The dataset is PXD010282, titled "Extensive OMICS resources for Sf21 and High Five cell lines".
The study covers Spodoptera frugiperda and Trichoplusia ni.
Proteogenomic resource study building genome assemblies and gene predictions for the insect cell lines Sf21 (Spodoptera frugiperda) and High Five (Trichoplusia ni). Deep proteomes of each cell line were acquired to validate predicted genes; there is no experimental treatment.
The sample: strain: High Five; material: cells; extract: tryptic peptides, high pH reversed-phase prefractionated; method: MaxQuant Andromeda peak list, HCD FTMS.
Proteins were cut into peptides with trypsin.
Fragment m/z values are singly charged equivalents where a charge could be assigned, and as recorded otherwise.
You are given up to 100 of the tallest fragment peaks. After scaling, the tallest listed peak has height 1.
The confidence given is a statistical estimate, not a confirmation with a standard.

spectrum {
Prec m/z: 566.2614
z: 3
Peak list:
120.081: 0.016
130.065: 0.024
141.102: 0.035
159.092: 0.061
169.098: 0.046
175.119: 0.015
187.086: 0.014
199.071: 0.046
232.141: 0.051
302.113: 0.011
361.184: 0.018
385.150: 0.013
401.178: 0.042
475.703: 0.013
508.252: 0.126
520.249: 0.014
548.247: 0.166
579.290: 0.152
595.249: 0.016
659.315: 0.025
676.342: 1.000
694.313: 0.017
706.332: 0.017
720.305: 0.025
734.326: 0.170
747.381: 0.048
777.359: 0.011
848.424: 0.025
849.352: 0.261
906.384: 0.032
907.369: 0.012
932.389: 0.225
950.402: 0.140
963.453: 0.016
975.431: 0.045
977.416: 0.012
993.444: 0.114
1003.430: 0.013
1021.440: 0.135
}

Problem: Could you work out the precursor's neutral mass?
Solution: Take the m/z, subtract 1.00728, multiply what remains by 3, and you get 1695.762 Da.

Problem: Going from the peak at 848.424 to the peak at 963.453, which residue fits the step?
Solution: Spacing 115.029 -> aspartate (D), residue mass 115.027.

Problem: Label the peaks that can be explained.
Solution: 175.119 [y1] | 232.141 [y2] | 361.184 [y3] | 508.252 [y4] | 579.290 [y5] | 676.342 [y6] | 747.381 [y7] | 848.424 [y8] | 963.453 [y9] | 401.178 [b3] | 548.247 [b4] | 734.326 [b5] | 849.352 [b6] | 950.402 [b7] | 475.703 [b7^2+] | 1021.440 [b8] | 659.315 [y6-17] | 932.389 [b7-18] | 1003.430 [b8-18] | 520.249 [a4] | 706.332 [a5] | 993.444 [a8] | 141.102 [internal-AP-28] | 169.098 [internal-AP] | 302.113 [internal-WD] | 120.081 [immonium F] | 159.092 [immonium W]

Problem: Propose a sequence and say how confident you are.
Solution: RDEFWDTAPAFEGR 99%